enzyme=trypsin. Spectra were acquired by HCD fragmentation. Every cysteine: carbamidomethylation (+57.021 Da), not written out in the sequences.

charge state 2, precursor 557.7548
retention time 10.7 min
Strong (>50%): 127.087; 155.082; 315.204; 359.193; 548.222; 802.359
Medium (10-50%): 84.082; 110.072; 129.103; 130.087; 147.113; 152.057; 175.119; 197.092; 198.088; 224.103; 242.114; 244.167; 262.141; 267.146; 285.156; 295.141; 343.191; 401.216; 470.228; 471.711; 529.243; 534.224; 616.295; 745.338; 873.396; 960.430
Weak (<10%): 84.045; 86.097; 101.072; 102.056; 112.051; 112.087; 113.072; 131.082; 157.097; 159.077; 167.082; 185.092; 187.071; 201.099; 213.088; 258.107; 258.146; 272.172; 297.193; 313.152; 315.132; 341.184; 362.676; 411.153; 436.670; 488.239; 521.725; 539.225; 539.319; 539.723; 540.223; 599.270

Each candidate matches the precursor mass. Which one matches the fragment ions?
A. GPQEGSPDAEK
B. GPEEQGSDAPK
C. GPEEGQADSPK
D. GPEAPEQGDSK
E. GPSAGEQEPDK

Answer: E
b and y ion matches: 4 for A, 6 for B, 5 for C, 4 for D and 13 for E.

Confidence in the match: 99%
Peak labels: imm E-H2O = 84.045, imm K-NH3 = 84.082, imm Q = 101.072, imm E = 102.056, a2 = 127.087, y1-H2O = 129.103, y1-NH3 = 130.087, internal-SA-CO = 131.082, y1 = 147.113, b2 = 155.082, internal-PS-CO = 157.097, internal-SA = 159.077, internal-PS-H2O = 167.082, internal-PS = 185.092, internal-GE = 187.071, internal-PD = 213.088, b3-H2O = 224.103, b3 = 242.114, internal-EQ = 258.107, y2 = 262.141, a4 = 285.156, b4-H2O = 295.141, b4 = 313.152, internal-GEQ = 315.132, y3-H2O = 341.184, y3 = 359.193, y4-H2O = 470.228, y9-H2O²⁺ = 471.711, y4 = 488.239, y10²⁺ = 529.243, y5-NH3 = 599.270, y5 = 616.295, y6 = 745.338, y7 = 802.359, y8 = 873.396, y9 = 960.430